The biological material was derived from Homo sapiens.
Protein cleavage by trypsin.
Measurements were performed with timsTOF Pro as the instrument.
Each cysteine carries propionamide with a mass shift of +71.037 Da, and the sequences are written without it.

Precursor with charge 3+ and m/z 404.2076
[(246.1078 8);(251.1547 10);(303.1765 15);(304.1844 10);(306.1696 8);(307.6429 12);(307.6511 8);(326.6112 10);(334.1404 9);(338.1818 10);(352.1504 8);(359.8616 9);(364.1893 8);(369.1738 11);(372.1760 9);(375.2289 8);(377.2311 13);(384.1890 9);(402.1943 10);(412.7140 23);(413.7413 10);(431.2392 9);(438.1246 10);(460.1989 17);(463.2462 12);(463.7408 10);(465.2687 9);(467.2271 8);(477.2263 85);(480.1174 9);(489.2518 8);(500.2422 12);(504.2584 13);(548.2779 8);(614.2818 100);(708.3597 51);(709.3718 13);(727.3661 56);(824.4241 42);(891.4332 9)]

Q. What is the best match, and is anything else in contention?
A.
1. DGLTPLHCGAR: 0.99

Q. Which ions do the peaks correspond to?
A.
303.1765,y3
307.6429,y5(2+)
364.1893,y6(2+)
369.1738,b4-H2O
412.7140,y7(2+)
460.1989,y4-NH3
463.2462,y8(2+)
477.2263,y4
614.2818,y5
727.3661,y6
824.4241,y7

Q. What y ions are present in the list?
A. y3, y4, y5, y6, y7 and y8.

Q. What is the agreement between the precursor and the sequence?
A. Calculation gives m/z 404.2048, hence an error of +7.0 ppm.